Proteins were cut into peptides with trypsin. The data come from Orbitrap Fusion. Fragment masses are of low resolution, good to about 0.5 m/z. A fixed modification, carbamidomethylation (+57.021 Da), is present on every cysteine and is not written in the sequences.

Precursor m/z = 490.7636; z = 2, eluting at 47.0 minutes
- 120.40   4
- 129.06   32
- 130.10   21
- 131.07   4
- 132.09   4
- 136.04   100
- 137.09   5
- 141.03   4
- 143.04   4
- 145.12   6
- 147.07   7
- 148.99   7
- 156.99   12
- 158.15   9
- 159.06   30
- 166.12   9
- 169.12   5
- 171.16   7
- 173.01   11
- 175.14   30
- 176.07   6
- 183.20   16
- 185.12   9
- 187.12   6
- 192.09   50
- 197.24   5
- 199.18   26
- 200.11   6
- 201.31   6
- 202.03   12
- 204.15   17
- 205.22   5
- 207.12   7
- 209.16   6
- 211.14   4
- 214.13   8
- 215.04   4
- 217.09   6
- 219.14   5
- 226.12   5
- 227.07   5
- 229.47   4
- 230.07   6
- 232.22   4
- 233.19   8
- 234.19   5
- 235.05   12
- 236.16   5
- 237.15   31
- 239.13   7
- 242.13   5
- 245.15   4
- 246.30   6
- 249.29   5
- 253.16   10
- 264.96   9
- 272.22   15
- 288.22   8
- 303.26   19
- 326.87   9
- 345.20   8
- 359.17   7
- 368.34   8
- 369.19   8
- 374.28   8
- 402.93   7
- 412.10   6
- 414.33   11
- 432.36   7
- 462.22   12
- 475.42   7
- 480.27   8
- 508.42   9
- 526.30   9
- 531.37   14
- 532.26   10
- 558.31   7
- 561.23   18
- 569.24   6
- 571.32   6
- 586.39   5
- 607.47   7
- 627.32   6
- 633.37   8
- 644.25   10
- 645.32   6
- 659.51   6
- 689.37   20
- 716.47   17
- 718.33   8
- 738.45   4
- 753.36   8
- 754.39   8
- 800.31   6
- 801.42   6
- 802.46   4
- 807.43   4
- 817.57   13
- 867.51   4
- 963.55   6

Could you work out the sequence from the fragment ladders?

For precursor m/z 490.7636 and charge 2+: neutral mass 979.513 Da.

From the C-terminus, the y series, with water plus one proton (19.018) as its origin:
y1 147.07: +128.05 = K/Q
y2 204.15: +57.08 = G
y3 303.26: +99.11 = V
y ion 659.51: +356.25 = a gap, not read here
y ion 716.47: +56.96 = G
y ion 817.57: +101.10 = T
From the final y ion to the whole peptide (MH+): 162.95 = Y

Sequence with mass gaps: YTG[356.25 Da]VG(K/Q).

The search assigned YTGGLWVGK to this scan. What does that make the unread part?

356.25: GLW, 356.185 by calculation
Whole peptide: calculated 979.513 Da, measured 979.513.

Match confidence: very high, 99%
Matched peaks:
m/z 129.06: y1-18
m/z 237.15: a2
m/z 159.06: W immonium
m/z 303.26: y3
m/z 716.47: y7
m/z 204.15: y2
m/z 817.57: y8
m/z 264.96: b2
m/z 147.07: y1
m/z 187.12: y2-17
m/z 659.51: y6